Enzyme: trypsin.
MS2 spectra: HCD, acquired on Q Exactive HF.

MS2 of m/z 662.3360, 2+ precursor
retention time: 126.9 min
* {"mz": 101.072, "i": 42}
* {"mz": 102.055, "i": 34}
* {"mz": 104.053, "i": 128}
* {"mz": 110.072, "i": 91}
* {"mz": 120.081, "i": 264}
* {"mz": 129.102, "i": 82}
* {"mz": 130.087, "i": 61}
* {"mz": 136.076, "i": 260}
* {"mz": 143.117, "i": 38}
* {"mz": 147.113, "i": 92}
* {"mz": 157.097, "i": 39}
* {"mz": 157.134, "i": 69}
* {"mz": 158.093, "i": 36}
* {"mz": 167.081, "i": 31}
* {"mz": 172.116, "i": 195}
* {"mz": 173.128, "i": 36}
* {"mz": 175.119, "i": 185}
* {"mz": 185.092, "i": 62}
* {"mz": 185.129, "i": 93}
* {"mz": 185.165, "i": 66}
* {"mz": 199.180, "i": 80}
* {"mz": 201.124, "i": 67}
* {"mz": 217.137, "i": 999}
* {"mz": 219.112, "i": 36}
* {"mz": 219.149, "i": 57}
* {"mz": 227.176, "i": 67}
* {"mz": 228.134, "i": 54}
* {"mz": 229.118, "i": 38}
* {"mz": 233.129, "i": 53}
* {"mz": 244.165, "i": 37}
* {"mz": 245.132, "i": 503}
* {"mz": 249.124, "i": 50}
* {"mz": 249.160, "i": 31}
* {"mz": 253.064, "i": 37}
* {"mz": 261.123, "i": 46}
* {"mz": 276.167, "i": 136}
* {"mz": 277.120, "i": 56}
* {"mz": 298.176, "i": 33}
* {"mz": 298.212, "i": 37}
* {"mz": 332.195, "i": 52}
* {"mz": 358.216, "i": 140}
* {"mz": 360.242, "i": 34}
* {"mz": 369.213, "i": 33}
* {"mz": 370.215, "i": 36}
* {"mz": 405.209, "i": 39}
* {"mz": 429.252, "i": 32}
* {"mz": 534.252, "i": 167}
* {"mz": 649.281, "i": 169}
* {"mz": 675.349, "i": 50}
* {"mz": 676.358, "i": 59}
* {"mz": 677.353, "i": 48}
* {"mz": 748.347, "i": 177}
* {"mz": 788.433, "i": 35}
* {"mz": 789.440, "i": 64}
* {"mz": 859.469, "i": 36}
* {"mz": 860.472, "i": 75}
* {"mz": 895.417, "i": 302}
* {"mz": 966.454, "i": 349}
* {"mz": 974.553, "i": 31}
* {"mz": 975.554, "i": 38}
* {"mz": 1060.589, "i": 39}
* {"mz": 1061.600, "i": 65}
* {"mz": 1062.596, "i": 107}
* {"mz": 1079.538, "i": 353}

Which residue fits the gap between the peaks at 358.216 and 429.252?
Difference 71.036, in line with alanine (A) (residue mass 71.037).

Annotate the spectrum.
y1 (175.12); y2 (276.17); y3 (405.21); y4 (534.25); y5 (649.28); y6 (748.35); y7 (895.42); y8 (966.45); y9 (1079.54); b2 (245.13); b3 (358.22); b4 (429.25); y1-NH3 (158.09); a2 (217.14); int(LA-CO) (157.13); int(LA) (185.13); int(IL-CO) (199.18); int(AF) (219.11); int(IL) (227.18); int(ILA) (298.21); int(LAF) (332.20); immonium E (102.06); immonium M (104.05); immonium F (120.08)

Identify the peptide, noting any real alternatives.
MILAFVDEETR (confidence 99%)

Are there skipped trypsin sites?
No, none.

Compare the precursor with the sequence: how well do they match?
Computed m/z 662.3343, giving +2.6 ppm error.